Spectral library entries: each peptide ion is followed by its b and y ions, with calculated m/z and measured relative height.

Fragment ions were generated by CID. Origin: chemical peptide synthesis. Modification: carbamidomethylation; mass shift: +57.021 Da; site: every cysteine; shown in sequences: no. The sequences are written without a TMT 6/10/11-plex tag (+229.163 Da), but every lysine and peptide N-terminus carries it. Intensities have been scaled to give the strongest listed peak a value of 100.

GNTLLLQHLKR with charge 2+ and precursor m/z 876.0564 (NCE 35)
287.192 4 b1
401.235 20 b2
502.282 30 b3
512.335 2 y6 2+
532.377 24 y2
553.830 4 b8 2+
568.877 9 y7 2+
615.366 78 b4
625.419 11 y8 2+
645.461 35 y3
675.943 11 y9 2+
728.450 100 b5
732.964 13 y10 2+
782.520 70 y4
789.001 89 b10 2+
841.534 78 b6
910.578 63 y5
969.593 54 b7
1023.662 74 y6
1106.652 35 b8
1136.747 63 y7
1219.736 28 b9
1249.831 28 y8
1350.878 15 y9
1464.921 11 y10
1576.994 70 b10

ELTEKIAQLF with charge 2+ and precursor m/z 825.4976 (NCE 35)
359.213 5 b1
472.297 3 b2
530.326 8 b5 2+
539.329 1 y7 2+
573.345 11 b3
586.868 10 b6 2+
589.853 2 y8 2+
591.350 1 y5
622.387 26 b7 2+
646.395 1 y9 2+
686.416 88 b8 2+
702.387 6 b4
742.958 100 b9 2+
948.608 3 y6
1059.645 3 b5
1077.651 2 y7
1172.729 3 b6
1178.698 3 y8
1243.766 4 b7
1291.782 2 y9

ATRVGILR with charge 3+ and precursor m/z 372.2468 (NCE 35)
175.119 42 y1
229.658 5 y4 2+
279.192 51 y5 2+
288.203 24 y2
301.207 13 b1
329.216 16 b4 2+
357.727 86 b5 2+
401.287 18 y3
402.255 18 b2
407.767 6 y7 2+
414.269 54 b6 2+
458.309 68 y4
470.811 100 b7 2+
557.377 27 y5
558.356 7 b3
827.530 3 b6

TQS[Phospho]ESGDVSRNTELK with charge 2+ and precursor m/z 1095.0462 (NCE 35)
331.218 2 b1
376.276 11 y1
459.276 8 b2
489.360 23 y2
588.351 3 y8 2+
618.402 8 y3
626.275 2 b3
717.891 6 y11 2+
719.450 8 y4
735.825 2 b11 2+
755.317 4 b4
782.412 3 y12 2+
833.493 14 y5
842.349 3 b5
850.870 3 b13 2+
865.912 3 y13 2+
899.371 3 b6
907.412 4 b14 2+
989.594 10 y6
1014.398 77 b7
1076.626 45 y7
1113.466 4 b8
1175.695 100 y8
1290.721 6 y9
1347.743 11 y10
1356.599 2 b10
1434.775 23 y11
1470.642 2 b11
1563.818 11 y12
1700.733 7 b13
1730.816 1 y13
1813.817 9 b14

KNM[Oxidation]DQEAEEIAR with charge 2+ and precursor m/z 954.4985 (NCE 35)
359.240 25 y3
488.283 45 y4
587.428 35 b1
604.267 5 y10 2+
610.821 2 b6 2+
617.325 8 y5
646.339 5 b7 2+
688.362 65 y6
701.471 18 b2
710.861 5 b8 2+
775.382 22 b9 2+
817.405 10 y7
831.924 25 b10 2+
848.506 5 b3
867.443 27 b11 2+
945.464 100 y8
963.533 83 b4
1060.491 15 y9
1091.592 5 b5
1207.526 5 y10
1220.635 35 b6
1291.672 5 b7
1321.569 20 y11
1420.714 25 b8
1549.757 22 b9
1662.841 5 b10
1733.878 22 b11

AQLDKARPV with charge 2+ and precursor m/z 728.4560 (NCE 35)
215.139 3 y2
301.207 10 b1
371.240 3 y3
400.271 24 y5 2+
429.266 12 b2
442.277 4 y4
457.785 2 y6 2+
507.821 9 b5 2+
514.327 13 y7 2+
542.350 9 b3
543.340 13 b6 2+
578.356 2 y8 2+
621.390 62 b7 2+
657.377 100 b4
669.917 49 b8 2+
799.535 87 y5
914.562 11 y6
1014.635 8 b5
1027.646 7 y7
1085.672 4 b6
1155.705 11 y8
1241.773 2 b7

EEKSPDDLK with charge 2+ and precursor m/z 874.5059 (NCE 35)
359.213 52 b1
360.210 11 y4 2+
376.276 7 y1
488.255 100 b2
489.360 31 y2
572.816 15 b6 2+
604.387 22 y3
630.330 28 b7 2+
630.882 14 y7 2+
686.872 9 b8 2+
695.403 3 y8 2+
719.414 87 y4
816.466 2 y5
845.513 27 b3
903.498 2 y6
932.545 1 b4
1144.625 2 b6
1260.756 29 y7
1372.736 4 b8
1389.799 15 y8

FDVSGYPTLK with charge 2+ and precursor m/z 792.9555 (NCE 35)
376.276 25 y1
377.239 13 b1
489.360 10 y2
492.266 85 b2
590.407 6 y3
591.334 27 b3
678.366 20 b4
687.460 100 y4
735.387 26 b5
850.524 13 y5
898.451 67 b6
907.545 23 y6
994.577 39 y7
995.504 15 b7
1093.646 43 y8
1096.551 6 b8
1208.672 17 y9
1209.635 16 b9

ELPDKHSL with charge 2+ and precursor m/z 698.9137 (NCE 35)
356.193 3 y3
357.229 1 y4 2+
359.213 41 b1
463.269 4 y6 2+
472.297 45 b2
519.811 8 y7 2+
521.321 13 b5 2+
569.350 3 b3
589.850 62 b6 2+
633.366 56 b7 2+
684.377 100 b4
713.451 82 y4
828.478 3 y5
925.530 67 y6
1038.615 23 y7
1041.635 8 b5

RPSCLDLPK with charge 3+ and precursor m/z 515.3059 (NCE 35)
237.168 5 y2 2+
365.697 2 b4 2+
386.271 1 b1
422.239 3 b5 2+
473.328 34 y2
479.753 100 b6 2+
536.295 13 b7 2+
586.413 21 y3
701.440 3 y4
958.498 3 b6
1071.582 2 b7